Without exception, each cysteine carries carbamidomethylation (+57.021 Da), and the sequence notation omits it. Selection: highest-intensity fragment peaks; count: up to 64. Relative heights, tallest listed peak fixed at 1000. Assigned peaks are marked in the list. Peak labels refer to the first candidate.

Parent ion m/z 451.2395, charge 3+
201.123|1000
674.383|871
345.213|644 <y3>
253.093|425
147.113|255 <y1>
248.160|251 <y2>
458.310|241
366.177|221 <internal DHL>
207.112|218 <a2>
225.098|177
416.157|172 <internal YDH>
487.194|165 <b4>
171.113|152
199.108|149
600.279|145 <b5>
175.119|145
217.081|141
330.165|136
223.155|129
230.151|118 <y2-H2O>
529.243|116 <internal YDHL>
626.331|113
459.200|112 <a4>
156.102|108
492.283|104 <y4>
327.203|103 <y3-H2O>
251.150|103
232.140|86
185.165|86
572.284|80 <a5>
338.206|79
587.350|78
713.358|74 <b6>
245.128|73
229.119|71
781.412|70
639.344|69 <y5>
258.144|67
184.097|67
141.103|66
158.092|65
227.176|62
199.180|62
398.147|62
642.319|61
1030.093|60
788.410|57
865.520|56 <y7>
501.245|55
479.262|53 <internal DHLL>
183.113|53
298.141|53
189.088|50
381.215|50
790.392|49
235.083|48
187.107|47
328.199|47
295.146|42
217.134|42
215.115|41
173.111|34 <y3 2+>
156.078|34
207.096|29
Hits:
1. AYDHLLFFPTK (0.99)
PTMs: none
Theoretical neutral mass: 1350.6972 Da
Cleavages seen: 7 of 10
Protein's organism: Madurella mycetomatis
Measured neutral mass: 1350.697 Da
Residues the ladder does not order: A1-H4

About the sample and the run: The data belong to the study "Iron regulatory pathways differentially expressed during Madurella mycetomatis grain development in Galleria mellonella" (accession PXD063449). The biological material was derived from Madurella mycetomatis. Sample details: strain: MM55; material: mycelia; treatment: iron limitation; time: 7 days; medium: iron-deplete yeast nitrogen base with glucose and glutamine, pH 6.5; extract: SDS lysate, FASP tryptic digest. Enzymatic digestion was performed using trypsin. Fragmentation: HCD; instrument: Q Exactive.